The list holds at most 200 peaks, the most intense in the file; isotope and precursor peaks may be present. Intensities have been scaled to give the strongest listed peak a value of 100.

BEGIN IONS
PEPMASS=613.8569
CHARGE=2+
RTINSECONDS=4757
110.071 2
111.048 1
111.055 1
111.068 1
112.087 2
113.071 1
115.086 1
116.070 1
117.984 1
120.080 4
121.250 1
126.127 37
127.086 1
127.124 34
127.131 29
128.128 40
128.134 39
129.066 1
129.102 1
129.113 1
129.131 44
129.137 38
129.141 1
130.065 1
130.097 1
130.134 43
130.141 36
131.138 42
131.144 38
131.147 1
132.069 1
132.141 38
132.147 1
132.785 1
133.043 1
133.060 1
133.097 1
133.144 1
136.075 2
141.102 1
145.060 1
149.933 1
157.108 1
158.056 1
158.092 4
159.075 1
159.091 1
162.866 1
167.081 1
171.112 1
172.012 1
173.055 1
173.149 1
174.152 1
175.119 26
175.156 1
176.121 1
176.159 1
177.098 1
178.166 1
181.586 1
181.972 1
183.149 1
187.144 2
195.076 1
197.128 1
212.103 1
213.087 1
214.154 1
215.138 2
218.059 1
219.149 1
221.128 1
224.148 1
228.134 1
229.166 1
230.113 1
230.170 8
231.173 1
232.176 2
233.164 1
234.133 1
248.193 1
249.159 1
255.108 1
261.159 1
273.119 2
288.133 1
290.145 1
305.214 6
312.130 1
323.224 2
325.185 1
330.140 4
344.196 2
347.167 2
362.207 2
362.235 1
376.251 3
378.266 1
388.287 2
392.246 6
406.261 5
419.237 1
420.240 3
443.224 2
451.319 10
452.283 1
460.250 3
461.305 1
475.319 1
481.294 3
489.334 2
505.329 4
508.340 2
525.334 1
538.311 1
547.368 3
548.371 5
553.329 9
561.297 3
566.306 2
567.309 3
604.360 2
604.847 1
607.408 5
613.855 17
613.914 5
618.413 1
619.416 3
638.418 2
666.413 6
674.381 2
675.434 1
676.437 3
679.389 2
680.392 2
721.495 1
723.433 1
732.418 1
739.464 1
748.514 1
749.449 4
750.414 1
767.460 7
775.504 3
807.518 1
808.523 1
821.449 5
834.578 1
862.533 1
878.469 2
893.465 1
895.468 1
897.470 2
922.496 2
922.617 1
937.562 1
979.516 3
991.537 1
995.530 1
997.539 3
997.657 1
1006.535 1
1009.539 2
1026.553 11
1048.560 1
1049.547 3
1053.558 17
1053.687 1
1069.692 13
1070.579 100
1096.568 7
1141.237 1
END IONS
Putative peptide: [TMTpro]-TFITIGDR (firm, 99%)
Mods: a TMTpro tag on the N-terminus; Formula: C49[13C]7H92N12[15N]2O16; Precursor error: +0.1 ppm; Explained intensity: 65%; Backbone bonds with an ion: 7 of 7; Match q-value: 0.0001; Protein: Dual specificity mitogen-activated protein kinase kinase 3 (Map2k3, O09110); Location: 48-55; Protein's organism: Mus musculus; Residues whose order the peaks leave open: none
Labelled peaks:
- 175.119: y1
- 290.145: y2
- 347.167: y3
- 460.250: y4
- 561.297: y5
- 674.381: y6
- 821.449: y7
- 406.261: b1
- 553.329: b2
- 666.413: b3
- 767.460: b4
- 937.562: b6
- 157.108: y1-H2O
- 158.092: y1-NH3
- 273.119: y2-NH3
- 330.140: y3-NH3
- 443.224: y4-NH3
- 749.449: b4-H2O
- 862.533: b5-H2O
- 378.266: a1
- 525.334: a2
- 638.418: a3
- 739.464: a4
- 604.847: p-H2O++
- 613.855: p++
- 344.196: int(FIT-H2O)
- 362.207: int(FIT)
- 112.087: Imm-R-NH3
- 120.080: Imm-F
- 129.113: Imm-R
- 305.214: whole tag
- 126.127: tag reporter
- 127.124: tag reporter
- 127.131: tag reporter
- 128.128: tag reporter
- 128.134: tag reporter
- 129.131: tag reporter
- 129.137: tag reporter
- 129.141: tag reporter
- 130.134: tag reporter
- 130.141: tag reporter
- 131.138: tag reporter
- 131.144: tag reporter
- 131.147: tag reporter
- 132.141: tag reporter
- 132.147: tag reporter
- 133.144: tag reporter
- 176.121: y1 13C

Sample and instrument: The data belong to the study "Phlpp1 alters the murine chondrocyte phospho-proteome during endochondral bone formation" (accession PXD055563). Sample organism: Mus musculus. The sample: material: chondrocytes; extract: total protein (unenriched); fraction: 10. Digestion was done with trypsin. Instrument: Orbitrap Fusion Lumos.